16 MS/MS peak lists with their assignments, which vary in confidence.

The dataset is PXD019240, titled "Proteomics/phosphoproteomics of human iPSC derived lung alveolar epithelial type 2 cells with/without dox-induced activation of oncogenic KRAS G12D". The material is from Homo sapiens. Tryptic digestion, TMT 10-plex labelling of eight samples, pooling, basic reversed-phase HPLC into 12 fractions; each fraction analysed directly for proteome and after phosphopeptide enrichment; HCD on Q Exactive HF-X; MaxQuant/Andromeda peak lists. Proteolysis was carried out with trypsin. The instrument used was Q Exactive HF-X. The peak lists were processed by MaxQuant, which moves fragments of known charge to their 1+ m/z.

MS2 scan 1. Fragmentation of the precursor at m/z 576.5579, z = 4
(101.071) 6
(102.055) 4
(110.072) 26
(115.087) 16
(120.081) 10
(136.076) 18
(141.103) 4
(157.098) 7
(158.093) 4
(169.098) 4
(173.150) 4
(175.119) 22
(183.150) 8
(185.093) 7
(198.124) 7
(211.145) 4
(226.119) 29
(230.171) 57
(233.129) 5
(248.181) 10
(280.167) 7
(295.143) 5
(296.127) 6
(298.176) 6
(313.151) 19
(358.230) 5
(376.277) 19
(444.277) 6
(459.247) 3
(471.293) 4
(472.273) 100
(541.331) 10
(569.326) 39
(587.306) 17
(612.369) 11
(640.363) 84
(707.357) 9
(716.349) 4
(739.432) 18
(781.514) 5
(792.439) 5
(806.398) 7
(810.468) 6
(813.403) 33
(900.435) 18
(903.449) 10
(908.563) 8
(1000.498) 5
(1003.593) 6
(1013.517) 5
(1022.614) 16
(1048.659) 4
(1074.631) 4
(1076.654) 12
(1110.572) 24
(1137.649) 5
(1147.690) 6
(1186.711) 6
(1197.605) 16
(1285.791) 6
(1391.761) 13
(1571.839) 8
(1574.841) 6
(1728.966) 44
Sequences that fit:
  (tmt)-AGNPAVAAPQSPLSPEGAHFR | 0.99
Stretches of unproven order: A1-G2, A8-Q10, G17-A18, H19-F20
Fragment ions: {"101.071": "Q immonium", "102.055": "E immonium", "110.072": "H immonium", "120.081": "F immonium", "141.103": "internal-PA-CO", "157.098": "internal-SP-CO", "158.093": "y1-NH3", "169.098": "internal-PA", "175.119": "y1", "183.150": "internal-PL-CO", "185.093": "internal-SP", "198.124": "internal-PQ-CO", "211.145": "internal-PL", "226.119": "internal-PQ", "230.171": "intact tag", "280.167": "internal-SPL-H2O", "295.143": "internal-PQS-H2O", "298.176": "internal-SPL", "313.151": "internal-PQS", "358.230": "b2", "444.277": "a3", "459.247": "y3", "472.273": "b3", "541.331": "a4", "569.326": "b4", "587.306": "y5", "612.369": "a5", "640.363": "b5", "716.349": "y6", "739.432": "b6", "810.468": "b7", "813.403": "y7", "900.435": "y8", "1013.517": "y9", "1110.572": "y10", "1197.605": "y11"}

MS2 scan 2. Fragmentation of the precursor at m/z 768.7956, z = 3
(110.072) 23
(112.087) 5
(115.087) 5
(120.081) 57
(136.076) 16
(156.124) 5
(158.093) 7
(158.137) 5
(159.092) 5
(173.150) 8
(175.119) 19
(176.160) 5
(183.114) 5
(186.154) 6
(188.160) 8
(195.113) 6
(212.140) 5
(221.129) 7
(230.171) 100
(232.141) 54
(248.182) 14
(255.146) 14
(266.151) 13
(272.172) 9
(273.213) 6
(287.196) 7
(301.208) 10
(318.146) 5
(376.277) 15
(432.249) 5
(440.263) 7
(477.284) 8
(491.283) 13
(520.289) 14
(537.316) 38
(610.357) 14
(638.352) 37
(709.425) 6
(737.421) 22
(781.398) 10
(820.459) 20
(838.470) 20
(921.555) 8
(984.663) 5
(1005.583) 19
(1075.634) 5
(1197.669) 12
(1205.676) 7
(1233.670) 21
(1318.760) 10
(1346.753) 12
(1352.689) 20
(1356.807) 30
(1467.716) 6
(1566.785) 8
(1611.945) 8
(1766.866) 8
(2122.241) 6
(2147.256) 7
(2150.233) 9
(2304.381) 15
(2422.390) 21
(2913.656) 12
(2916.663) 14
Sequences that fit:
  (tmt)-GQVIK(tmt)AWDIGVATMK(tmt) | 0.90
Stretches of unproven order: Q2-K5, A6-D8, I9-M14
Fragment ions: {"159.092": "W immonium", "230.171": "intact tag", "287.196": "b1", "376.277": "y1", "984.663": "b5", "1356.807": "b8", "2304.381": "prec"}

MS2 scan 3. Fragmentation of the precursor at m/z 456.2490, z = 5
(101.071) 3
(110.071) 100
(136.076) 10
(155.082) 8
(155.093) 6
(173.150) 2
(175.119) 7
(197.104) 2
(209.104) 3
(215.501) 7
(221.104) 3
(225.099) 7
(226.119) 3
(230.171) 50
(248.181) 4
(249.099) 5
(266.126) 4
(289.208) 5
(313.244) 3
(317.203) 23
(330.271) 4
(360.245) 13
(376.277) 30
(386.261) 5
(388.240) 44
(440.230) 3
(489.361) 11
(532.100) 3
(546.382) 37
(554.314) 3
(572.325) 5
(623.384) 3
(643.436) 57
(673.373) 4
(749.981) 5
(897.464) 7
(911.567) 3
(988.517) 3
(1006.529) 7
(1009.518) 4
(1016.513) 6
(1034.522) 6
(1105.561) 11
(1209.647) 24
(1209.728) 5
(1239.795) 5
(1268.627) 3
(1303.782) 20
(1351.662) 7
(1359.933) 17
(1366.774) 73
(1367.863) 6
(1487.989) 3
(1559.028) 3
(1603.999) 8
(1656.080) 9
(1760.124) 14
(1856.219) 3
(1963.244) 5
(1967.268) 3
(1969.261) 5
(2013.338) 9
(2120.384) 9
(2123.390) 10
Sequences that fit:
  (tmt)-SAPSTHSHAYTQHPGIK(tmt) | 0.99
Stretches of unproven order: P3-S4, H6-S7, T11-H13
Fragment ions: {"101.071": "Q immonium", "110.071": "H immonium", "136.076": "Y immonium", "155.082": "internal-PG", "197.104": "internal-HS-CO", "209.104": "internal-HA", "225.099": "internal-HS", "230.171": "intact tag", "266.126": "internal-QH", "289.208": "a1", "317.203": "b1", "360.245": "a2", "376.277": "y1", "388.240": "b2", "440.230": "b7-H2O++", "489.361": "y2", "546.382": "y3", "554.314": "b4-H2O", "572.325": "b4", "643.436": "y4", "673.373": "b5", "897.464": "b7", "1006.529": "a8", "1016.513": "b8-H2O", "1034.522": "b8", "1105.561": "b9", "1268.627": "b10", "1351.662": "b11-H2O"}

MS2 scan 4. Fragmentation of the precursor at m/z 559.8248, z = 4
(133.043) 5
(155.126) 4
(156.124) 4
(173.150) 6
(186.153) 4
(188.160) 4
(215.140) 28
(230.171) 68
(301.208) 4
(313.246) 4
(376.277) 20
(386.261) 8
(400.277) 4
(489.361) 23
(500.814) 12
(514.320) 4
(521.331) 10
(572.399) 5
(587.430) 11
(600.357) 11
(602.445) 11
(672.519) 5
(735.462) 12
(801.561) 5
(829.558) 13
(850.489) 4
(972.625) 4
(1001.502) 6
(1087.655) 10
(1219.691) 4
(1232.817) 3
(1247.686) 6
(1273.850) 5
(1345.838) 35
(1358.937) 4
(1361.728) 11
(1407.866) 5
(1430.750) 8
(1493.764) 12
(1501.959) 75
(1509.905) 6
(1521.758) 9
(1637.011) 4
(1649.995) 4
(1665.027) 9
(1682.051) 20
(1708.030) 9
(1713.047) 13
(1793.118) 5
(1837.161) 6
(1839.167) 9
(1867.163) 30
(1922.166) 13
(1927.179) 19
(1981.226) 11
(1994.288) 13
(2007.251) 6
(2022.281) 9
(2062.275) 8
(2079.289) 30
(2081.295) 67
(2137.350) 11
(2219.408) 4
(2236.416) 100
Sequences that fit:
  (tmt)-AVNEK(tmt)SC(cam)NC(cam)LLLK(tmt) | 0.90
Stretches of unproven order: E4-K5
Fragment ions: {"133.043": "C(cam) immonium", "230.171": "intact tag", "301.208": "b1", "376.277": "y1", "400.277": "b2", "489.361": "y2", "500.814": "b5++", "514.320": "b3", "602.445": "y3", "1087.655": "b6", "1219.691": "a7", "1247.686": "b7", "1361.728": "b8", "1493.764": "a9", "1521.758": "b9"}

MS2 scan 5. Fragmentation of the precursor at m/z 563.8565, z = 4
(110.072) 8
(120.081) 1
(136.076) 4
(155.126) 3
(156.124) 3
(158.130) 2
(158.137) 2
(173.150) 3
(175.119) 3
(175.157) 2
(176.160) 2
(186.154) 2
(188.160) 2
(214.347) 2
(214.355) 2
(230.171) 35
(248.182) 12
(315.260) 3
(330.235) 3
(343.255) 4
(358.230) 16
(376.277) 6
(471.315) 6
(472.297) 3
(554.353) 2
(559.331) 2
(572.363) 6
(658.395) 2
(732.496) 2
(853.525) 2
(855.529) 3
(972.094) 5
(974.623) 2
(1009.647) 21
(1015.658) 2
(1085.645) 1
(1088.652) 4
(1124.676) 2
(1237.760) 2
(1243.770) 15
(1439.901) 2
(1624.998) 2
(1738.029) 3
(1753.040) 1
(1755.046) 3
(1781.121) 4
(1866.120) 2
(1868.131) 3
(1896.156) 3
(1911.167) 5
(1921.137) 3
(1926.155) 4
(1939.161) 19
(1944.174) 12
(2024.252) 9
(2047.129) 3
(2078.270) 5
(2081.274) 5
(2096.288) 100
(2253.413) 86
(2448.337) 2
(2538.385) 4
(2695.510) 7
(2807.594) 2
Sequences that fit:
  (tmt)-IESVK(tmt)LDFK(tmt)EK(tmt) | 0.90
Stretches of unproven order: F8-E10
Fragment ions: {"120.081": "F immonium", "230.171": "intact tag", "315.260": "a1", "343.255": "b1", "376.277": "y1", "472.297": "b2", "559.331": "b3", "658.395": "b4", "1009.647": "y4", "1015.658": "b5", "1124.676": "y5", "1237.760": "y6", "1243.770": "b7", "1781.121": "y9"}

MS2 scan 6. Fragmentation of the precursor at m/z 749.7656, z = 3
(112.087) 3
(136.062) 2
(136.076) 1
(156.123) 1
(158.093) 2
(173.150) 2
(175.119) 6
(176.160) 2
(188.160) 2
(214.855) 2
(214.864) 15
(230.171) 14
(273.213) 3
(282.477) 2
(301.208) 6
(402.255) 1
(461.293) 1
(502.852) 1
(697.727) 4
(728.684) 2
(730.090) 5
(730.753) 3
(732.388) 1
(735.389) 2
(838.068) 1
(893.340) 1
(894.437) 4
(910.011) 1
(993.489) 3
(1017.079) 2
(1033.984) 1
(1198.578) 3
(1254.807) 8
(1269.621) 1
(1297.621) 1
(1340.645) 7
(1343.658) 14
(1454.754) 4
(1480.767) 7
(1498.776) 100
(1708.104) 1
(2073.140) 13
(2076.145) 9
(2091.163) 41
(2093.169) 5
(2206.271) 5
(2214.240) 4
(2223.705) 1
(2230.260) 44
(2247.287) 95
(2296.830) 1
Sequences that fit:
  (tmt)-GREEYEGPNK(tmt)K(tmt)PR | 0.60
Fragment ions: {"112.087": "R-NH3 immonium", "136.076": "Y immonium", "158.093": "y1-NH3", "175.119": "y1", "230.171": "intact tag", "993.489": "b6", "1254.807": "y7", "2073.140": "b12", "2247.287": "prec"}

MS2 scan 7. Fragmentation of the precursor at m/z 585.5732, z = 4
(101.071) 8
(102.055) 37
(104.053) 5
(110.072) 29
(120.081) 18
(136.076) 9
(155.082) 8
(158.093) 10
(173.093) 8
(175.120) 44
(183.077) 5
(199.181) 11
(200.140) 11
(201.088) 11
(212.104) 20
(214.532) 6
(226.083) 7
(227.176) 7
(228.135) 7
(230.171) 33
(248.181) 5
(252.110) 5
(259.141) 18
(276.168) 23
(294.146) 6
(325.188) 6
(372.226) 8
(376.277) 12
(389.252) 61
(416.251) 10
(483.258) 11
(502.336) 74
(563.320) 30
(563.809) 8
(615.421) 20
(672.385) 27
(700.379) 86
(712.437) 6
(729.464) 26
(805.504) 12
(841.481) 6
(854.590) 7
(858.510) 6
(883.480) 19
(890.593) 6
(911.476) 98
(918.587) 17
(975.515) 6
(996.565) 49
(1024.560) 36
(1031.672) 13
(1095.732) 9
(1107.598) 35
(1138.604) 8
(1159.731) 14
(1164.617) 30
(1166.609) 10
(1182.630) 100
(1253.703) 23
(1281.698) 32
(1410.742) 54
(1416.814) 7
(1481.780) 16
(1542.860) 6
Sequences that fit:
  (tmt)-WFHPNITGVEAENLLLTR | 0.99
Stretches of unproven order: T7-G8
Fragment ions: {"102.055": "E immonium", "110.072": "H immonium", "120.081": "F immonium", "158.093": "y1-NH3", "173.093": "internal-EA-CO", "175.120": "y1", "183.077": "internal-EA-H2O", "199.181": "internal-LL-CO", "200.140": "internal-NI-CO", "201.088": "internal-EA", "212.104": "internal-PN", "227.176": "internal-LL", "228.135": "internal-NI", "230.171": "intact tag", "259.141": "y2-NH3", "276.168": "y2", "325.188": "internal-PNI", "372.226": "y3-NH3", "389.252": "y3", "416.251": "b1", "483.258": "internal-PNITG", "502.336": "y4", "563.320": "b2", "615.421": "y5", "672.385": "a3", "700.379": "b3", "712.437": "y6-NH3", "729.464": "y6", "841.481": "y7-NH3", "858.510": "y7", "883.480": "a5", "911.476": "b5", "996.565": "a6", "1024.560": "b6", "1107.598": "b7-H2O", "1164.617": "b8-H2O", "1182.630": "b8", "1253.703": "a9", "1281.698": "b9", "1410.742": "b10", "1481.780": "b11", "1542.860": "y14"}

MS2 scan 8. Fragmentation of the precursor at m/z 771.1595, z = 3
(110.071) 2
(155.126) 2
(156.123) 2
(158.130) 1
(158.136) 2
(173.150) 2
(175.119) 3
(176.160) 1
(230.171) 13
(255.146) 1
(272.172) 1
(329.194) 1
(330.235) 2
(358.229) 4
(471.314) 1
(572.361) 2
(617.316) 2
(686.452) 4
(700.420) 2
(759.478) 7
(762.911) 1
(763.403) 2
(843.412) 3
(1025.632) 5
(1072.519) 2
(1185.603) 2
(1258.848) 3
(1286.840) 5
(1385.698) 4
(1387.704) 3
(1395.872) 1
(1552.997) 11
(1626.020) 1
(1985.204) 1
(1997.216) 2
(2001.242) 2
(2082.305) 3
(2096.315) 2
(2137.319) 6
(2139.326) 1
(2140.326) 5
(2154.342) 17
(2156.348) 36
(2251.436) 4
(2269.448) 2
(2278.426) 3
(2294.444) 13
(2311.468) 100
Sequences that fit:
  (tmt)-GK(tmt)DIGK(tmt)PIEK(tmt)GPR | 0.99
Stretches of unproven order: G1-D3, I4-K6, P7-E9
Fragment ions: {"175.119": "y1", "230.171": "intact tag", "255.146": "y2-NH3", "272.172": "y2", "329.194": "y3", "686.452": "y4", "759.478": "b3", "1025.632": "y7", "1258.848": "a6", "1286.840": "b6", "1552.997": "y10", "1626.020": "b9", "2311.468": "prec"}

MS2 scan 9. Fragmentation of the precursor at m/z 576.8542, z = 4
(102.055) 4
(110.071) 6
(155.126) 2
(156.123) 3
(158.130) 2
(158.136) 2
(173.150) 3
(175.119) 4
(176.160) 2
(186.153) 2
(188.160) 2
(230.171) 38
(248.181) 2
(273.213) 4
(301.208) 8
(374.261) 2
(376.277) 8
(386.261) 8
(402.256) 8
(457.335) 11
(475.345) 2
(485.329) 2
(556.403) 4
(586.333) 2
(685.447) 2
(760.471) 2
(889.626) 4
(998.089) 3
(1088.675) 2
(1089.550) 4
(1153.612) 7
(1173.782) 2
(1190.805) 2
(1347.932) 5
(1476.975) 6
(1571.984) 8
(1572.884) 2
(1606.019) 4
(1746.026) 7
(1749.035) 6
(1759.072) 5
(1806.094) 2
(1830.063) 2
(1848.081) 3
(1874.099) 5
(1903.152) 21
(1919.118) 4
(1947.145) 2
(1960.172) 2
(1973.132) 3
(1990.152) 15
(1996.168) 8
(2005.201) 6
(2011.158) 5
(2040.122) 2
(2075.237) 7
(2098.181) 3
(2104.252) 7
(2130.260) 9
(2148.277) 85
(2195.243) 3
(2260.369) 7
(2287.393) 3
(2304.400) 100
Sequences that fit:
  (tmt)-ATPAEEEK(tmt)TGK(tmt)VK(tmt) | 0.90
Stretches of unproven order: A4-E5, K8-T9, G10-K11
Fragment ions: {"102.055": "E immonium", "230.171": "intact tag", "273.213": "a1", "301.208": "b1", "374.261": "a2", "376.277": "y1", "402.256": "b2", "457.335": "y2-H2O", "475.345": "y2", "889.626": "y4", "1347.932": "y6", "1476.975": "y7", "1606.019": "y8", "1806.094": "y10", "1830.063": "b11", "1903.152": "y11", "2304.400": "prec"}

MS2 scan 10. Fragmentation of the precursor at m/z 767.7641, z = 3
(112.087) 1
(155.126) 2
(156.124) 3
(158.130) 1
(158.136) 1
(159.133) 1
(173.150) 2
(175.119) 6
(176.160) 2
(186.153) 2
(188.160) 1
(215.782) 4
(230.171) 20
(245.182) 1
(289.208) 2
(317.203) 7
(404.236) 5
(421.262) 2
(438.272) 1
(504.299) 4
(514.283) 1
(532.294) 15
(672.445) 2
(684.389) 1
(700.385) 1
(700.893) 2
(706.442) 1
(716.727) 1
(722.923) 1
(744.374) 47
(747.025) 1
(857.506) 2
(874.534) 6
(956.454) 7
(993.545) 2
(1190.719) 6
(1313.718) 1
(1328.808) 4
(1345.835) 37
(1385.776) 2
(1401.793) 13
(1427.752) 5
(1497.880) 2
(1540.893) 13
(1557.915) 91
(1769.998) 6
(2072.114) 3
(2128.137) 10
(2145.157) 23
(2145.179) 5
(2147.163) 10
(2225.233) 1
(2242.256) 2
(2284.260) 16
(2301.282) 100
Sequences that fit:
  (tmt)-SSQPDPDK(tmt)NPASSK(tmt)R | 0.99
Stretches of unproven order: P4-D5, P6-D7, P10-A11, S12-K14
Fragment ions: {"112.087": "R-NH3 immonium", "175.119": "y1", "230.171": "intact tag", "289.208": "a1", "317.203": "b1", "404.236": "b2", "504.299": "a3", "514.283": "b3-H2O", "532.294": "b3", "684.389": "internal-PDK(tmt)N", "706.442": "y4", "744.374": "b5", "857.506": "y6-NH3", "874.534": "y6", "956.454": "b7", "1313.718": "b8", "1328.808": "y8-NH3", "1345.835": "y8", "1427.752": "b9", "1540.893": "y10-NH3", "1557.915": "y10", "1769.998": "y12", "2301.282": "prec"}

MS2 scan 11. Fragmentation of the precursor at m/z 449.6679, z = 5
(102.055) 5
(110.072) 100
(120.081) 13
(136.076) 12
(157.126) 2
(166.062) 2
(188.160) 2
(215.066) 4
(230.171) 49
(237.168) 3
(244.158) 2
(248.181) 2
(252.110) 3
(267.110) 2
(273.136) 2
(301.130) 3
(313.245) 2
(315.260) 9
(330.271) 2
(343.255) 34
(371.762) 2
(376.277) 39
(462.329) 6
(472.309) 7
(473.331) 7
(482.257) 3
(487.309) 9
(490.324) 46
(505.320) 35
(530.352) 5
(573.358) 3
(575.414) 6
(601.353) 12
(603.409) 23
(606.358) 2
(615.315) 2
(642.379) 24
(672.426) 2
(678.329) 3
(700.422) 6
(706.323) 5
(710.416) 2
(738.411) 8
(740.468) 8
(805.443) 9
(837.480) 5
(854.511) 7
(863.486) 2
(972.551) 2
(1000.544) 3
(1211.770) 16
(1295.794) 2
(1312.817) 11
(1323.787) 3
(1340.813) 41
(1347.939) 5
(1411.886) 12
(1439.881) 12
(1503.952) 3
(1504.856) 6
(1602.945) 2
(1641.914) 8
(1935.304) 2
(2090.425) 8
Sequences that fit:
  (tmt)-LFIHNK(tmt)EVYHEK(tmt) | 0.99
Stretches of unproven order: none
Fragment ions: {"102.055": "E immonium", "110.072": "H immonium", "120.081": "F immonium", "136.076": "Y immonium", "230.171": "intact tag", "244.158": "y2-H2O++", "252.110": "internal-HN", "267.110": "internal-HE", "273.136": "internal-YH-CO", "301.130": "internal-YH", "315.260": "a1", "343.255": "b1", "376.277": "y1", "462.329": "a2", "472.309": "b2-H2O", "487.309": "y2-H2O", "490.324": "b2", "505.320": "y2", "575.414": "a3", "601.353": "internal-NK(tmt)E", "603.409": "b3", "642.379": "y3", "700.422": "internal-NK(tmt)EV", "738.411": "internal-HNK(tmt)E", "740.468": "b4", "805.443": "y4", "837.480": "b5-NH3", "854.511": "b5", "1211.770": "b6", "1312.817": "a7", "1323.787": "b7-NH3", "1340.813": "b7", "1411.886": "a8", "1439.881": "b8", "1504.856": "y8", "1602.945": "b9", "1641.914": "y9"}

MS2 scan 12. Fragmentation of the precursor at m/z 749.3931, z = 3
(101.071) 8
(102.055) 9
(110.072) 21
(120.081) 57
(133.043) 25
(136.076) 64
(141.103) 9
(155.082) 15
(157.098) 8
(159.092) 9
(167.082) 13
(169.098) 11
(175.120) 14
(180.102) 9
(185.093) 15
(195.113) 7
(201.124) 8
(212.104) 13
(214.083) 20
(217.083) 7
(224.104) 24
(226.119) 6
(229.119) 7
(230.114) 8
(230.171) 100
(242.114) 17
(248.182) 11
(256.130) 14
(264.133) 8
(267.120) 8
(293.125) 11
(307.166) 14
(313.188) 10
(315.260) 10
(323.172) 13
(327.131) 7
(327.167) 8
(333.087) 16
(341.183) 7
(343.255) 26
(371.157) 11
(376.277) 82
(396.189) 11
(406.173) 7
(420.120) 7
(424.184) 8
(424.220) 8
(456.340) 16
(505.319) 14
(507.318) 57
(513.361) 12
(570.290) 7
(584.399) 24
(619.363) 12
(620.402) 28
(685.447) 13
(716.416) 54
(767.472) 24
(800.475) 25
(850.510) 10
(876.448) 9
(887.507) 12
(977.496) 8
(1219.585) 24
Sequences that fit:
  (tmt)-IIGATDSC(cam)GDLM(ox)FLMK(tmt) | 0.99
Stretches of unproven order: C8-D10, L11-M12
Fragment ions: {"120.081": "F immonium", "133.043": "C(cam) immonium", "212.104": "internal-GAT-H2O", "230.114": "internal-GAT", "230.171": "intact tag", "315.260": "a1", "333.087": "internal-C(cam)GD", "343.255": "b1", "376.277": "y1", "420.120": "internal-DSC(cam)G", "456.340": "b2", "507.318": "y2", "513.361": "b3", "584.399": "b4", "620.402": "y3", "685.447": "b5", "767.472": "y4", "800.475": "b6", "850.510": "y5-CH4SO", "887.507": "b7", "1219.585": "b10"}

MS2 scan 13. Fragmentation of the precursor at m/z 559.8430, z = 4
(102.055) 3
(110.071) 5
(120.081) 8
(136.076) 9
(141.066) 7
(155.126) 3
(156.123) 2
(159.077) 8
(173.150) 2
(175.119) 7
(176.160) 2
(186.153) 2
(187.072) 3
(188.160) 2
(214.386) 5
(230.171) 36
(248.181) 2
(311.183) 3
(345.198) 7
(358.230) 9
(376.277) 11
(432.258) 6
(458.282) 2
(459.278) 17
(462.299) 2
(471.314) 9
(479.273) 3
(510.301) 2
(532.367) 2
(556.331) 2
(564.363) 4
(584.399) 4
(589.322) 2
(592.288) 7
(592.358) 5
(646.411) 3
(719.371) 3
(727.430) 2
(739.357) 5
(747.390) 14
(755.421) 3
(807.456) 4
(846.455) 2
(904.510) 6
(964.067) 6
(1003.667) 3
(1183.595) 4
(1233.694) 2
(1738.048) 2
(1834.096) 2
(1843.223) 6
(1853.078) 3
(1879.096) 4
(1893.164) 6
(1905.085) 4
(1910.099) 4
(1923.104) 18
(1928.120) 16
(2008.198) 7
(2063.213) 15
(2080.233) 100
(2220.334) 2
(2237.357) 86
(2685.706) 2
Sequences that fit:
  (tmt)-DLMSK(tmt)AEK(tmt)NGVK(tmt) | 0.90
Stretches of unproven order: S4-E7, G10-V11
Fragment ions: {"102.055": "E immonium", "230.171": "intact tag", "345.198": "b1", "376.277": "y1", "458.282": "b2", "532.367": "y3", "589.322": "b3", "646.411": "y4", "1003.667": "y5", "1233.694": "b7"}

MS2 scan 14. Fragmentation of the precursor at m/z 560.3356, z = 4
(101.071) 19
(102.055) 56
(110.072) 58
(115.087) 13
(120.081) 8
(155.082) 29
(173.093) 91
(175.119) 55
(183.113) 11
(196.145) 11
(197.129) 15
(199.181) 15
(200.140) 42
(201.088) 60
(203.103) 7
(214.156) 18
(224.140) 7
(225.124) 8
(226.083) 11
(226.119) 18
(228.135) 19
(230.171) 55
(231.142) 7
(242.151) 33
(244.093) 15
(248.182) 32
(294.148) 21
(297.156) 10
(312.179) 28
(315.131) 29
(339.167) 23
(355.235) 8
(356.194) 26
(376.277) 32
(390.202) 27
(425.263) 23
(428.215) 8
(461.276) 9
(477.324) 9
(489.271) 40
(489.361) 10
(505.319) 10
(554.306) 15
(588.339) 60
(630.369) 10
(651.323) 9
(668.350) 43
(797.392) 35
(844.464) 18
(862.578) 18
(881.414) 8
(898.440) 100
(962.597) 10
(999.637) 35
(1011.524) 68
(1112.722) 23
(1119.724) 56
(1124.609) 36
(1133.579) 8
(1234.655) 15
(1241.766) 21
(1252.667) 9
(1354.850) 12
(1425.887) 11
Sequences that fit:
  (tmt)-C(cam)VVPQAIELHK(tmt)EK(tmt) | 0.99
Stretches of unproven order: P4-Q5
Fragment ions: {"101.071": "Q immonium", "102.055": "E immonium", "110.072": "H immonium", "230.171": "intact tag", "297.156": "internal-PQA", "376.277": "y1", "390.202": "b1", "461.276": "a2", "489.271": "b2", "505.319": "y2", "588.339": "b3", "862.578": "y3", "999.637": "y4", "1112.722": "y5", "1241.766": "y6", "1354.850": "y7", "1425.887": "y8"}

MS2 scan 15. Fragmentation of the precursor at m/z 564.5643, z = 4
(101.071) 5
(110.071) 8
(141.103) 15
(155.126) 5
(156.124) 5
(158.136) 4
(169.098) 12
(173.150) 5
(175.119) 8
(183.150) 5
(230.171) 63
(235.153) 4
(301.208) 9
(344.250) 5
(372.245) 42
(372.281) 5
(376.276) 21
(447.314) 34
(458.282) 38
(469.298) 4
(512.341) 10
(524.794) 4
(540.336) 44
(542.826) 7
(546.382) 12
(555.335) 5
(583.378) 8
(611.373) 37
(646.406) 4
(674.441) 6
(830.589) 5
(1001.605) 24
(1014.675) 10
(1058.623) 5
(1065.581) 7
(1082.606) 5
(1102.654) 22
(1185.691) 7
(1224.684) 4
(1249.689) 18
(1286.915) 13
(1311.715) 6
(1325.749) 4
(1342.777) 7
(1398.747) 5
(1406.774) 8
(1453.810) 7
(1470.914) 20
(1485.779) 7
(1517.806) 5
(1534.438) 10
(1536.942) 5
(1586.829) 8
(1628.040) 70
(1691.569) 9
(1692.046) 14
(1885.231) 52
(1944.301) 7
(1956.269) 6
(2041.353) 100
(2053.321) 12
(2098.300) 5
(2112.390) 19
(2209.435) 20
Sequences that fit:
  (tmt)-LK(tmt)EGDTM(ox)M(ox)GQQVAK(tmt) | 0.99
Stretches of unproven order: L1-D5, M8-Q10
Fragment ions: {"101.071": "Q immonium", "230.171": "intact tag", "376.276": "y1", "447.314": "y2", "542.826": "b6-H2O++", "546.382": "y3", "674.441": "y4", "1001.605": "b5", "1102.654": "b6", "1185.691": "b7-CH4SO", "1249.689": "b7", "1517.806": "b10-CH4SO"}

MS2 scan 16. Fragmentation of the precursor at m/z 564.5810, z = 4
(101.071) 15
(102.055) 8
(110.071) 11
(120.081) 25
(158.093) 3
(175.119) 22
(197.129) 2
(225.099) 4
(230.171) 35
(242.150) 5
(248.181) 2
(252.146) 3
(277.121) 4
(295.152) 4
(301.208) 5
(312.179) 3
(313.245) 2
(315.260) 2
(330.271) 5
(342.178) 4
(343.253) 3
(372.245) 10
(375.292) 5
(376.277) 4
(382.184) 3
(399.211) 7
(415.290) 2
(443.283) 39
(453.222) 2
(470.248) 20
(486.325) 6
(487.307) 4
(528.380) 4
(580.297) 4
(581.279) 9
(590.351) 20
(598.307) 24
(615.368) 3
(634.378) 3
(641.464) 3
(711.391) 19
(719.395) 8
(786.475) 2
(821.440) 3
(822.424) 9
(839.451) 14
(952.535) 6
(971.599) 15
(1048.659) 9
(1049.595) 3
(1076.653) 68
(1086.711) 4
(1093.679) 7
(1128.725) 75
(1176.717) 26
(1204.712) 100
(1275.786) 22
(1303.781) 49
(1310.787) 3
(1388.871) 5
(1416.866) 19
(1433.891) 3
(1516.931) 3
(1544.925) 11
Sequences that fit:
  (tmt)-AAAFEK(tmt)QVLQLQASHR | 0.99
Stretches of unproven order: none
Fragment ions: {"101.071": "Q immonium", "102.055": "E immonium", "110.071": "H immonium", "120.081": "F immonium", "158.093": "y1-NH3", "175.119": "y1", "225.099": "internal-SH", "230.171": "intact tag", "242.150": "internal-LQ", "277.121": "internal-FE", "295.152": "y2-NH3", "301.208": "b1", "312.179": "y2", "372.245": "b2", "382.184": "y3-NH3", "399.211": "y3", "415.290": "a3", "443.283": "b3", "453.222": "y4-NH3", "470.248": "y4", "486.325": "internal-K(tmt)Q", "487.307": "internal-EK(tmt)", "580.297": "y5-H2O", "581.279": "y5-NH3", "590.351": "b4", "598.307": "y5", "615.368": "internal-EK(tmt)Q", "634.378": "internal-FEK(tmt)", "711.391": "y6", "719.395": "b5", "821.440": "y7-H2O", "822.424": "y7-NH3", "839.451": "y7", "952.535": "y8", "1048.659": "a6", "1076.653": "b6", "1176.717": "a7", "1204.712": "b7", "1275.786": "a8", "1303.781": "b8", "1388.871": "a9", "1416.866": "b9", "1516.931": "a10", "1544.925": "b10"}